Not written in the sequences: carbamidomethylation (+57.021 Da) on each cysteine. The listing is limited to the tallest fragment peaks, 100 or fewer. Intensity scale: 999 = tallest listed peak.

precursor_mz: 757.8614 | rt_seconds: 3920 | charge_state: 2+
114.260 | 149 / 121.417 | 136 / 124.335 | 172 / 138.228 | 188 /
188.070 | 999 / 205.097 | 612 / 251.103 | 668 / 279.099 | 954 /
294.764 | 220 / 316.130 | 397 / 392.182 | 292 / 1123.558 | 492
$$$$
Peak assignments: 205.097 (y1) | 251.103 (a2) | 279.099 (b2) | 316.130 (y2-H2O) | 392.182 (b3) | 1123.558 (y10)
ID: DYIFSKAIGDAEW (strong)
Molecular formula: C71H99N15O22 | Precursor error: -0.4 ppm | Taxon: Homo sapiens | Precursor neutral mass: 1513.708 Da | Order taken from the database: D1-Y2, F4-E12

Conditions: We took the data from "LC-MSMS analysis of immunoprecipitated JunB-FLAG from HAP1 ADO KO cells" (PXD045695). The analysed material came from Homo sapiens. Sample details: strain: HAP1; material: cells; genotype: ADO knockout, transfected with JUNB-FLAG plasmid; health: chronic myelogenous leukemia derived cell line; treatment: non-targeting control siRNA; dose: 25 nM siRNA; medium: IMDM; extract: JUNB-FLAG immunoprecipitation (Flag-Trap), Arg-C digest. Instrument: Orbitrap Eclipse (fragmentation by HCD).